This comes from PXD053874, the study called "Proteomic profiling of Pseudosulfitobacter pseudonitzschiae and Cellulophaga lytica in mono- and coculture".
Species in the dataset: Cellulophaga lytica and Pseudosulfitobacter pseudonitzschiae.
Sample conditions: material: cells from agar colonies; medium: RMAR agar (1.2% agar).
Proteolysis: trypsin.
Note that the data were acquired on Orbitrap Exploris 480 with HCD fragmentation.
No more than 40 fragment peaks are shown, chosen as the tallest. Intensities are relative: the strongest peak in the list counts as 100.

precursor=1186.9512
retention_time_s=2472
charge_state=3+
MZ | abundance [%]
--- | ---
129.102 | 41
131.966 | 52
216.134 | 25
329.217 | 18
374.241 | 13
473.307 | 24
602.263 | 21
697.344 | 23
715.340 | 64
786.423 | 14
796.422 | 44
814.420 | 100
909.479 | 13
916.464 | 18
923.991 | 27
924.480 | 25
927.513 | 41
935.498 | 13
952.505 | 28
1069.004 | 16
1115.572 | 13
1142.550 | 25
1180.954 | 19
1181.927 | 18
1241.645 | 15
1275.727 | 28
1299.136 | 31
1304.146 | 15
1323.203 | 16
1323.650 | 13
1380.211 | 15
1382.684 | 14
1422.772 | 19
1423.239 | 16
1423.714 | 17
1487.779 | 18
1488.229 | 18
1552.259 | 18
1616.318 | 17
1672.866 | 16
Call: SKIQEESLYYETLKHTGEFPIIGVNTFLSSK, weak
Neutral mass: 3557.832 Da
What each peak is:
* 129.102 = y1-H2O
* 216.134 = b2
* 329.217 = b3
* 697.344 = b6-H2O
* 796.422 = y7
* 916.464 = b15-H2O++
* 923.991 = y17++
* 935.498 = y9-NH3
* 952.505 = y9
* 1142.550 = b19++
* 1180.954 = parent-H2O+++
* 1275.727 = y12
* 1304.146 = b22++
* 1323.650 = b23-H2O++
* 1422.772 = y13